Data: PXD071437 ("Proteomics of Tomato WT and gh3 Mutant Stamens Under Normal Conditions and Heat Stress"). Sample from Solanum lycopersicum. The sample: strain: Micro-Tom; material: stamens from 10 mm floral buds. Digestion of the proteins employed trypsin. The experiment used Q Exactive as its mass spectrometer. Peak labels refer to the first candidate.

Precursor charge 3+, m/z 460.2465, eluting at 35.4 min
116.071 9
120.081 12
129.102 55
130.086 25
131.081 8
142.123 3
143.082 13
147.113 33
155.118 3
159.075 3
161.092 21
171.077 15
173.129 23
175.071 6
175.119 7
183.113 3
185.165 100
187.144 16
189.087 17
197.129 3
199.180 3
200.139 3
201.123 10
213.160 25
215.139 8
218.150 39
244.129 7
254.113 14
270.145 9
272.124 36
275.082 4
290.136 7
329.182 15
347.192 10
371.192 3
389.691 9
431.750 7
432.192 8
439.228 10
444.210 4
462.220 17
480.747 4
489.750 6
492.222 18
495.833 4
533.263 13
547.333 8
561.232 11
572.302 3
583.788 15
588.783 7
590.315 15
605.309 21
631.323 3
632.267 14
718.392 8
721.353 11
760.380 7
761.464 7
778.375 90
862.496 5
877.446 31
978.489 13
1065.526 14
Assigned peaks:
147.113 → y1+ +K
218.150 → y2+ +A
347.192 → y3+ +E
462.220 → y4+ +D
590.315 → y5+ +K
721.353 → y6+ +M
778.375 → y7+ +G
389.691 → y7++
877.446 → y8+ +V
439.228 → y8++
978.489 → y9+ +T
489.750 → y9++
1065.526 → y10+ +S
533.263 → y10++
583.788 → y11++ +T
213.160 → b2+ +VL
129.102 → y1-H2O+
130.086 → y1-NH3+
200.139 → y2-H2O+
201.123 → y2-NH3+
329.182 → y3-H2O+
444.210 → y4-H2O+
572.302 → y5-H2O+
480.747 → y9-H2O++
631.323 → y12-H2O++
185.165 → a2+
161.092 → int. TS-CO
171.077 → int. TS-H2O
187.144 → int. LT-CO
189.087 → int. TS
197.129 → int. LT-H2O
215.139 → int. LT
244.129 → int. KD
272.124 → int. TST-H2O
290.136 → int. TST
432.192 → int. GMKD
Peptide candidates:
#1 VLTSTVGMKDEAK (99%)
Mods: none
Chemical formula: C58H103N15O21S
Calculated monoisotopic mass: 1377.7174 Da
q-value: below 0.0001
Precursor neutral mass: 1377.718 Da
Order not fixed by the main ion series: V1-L2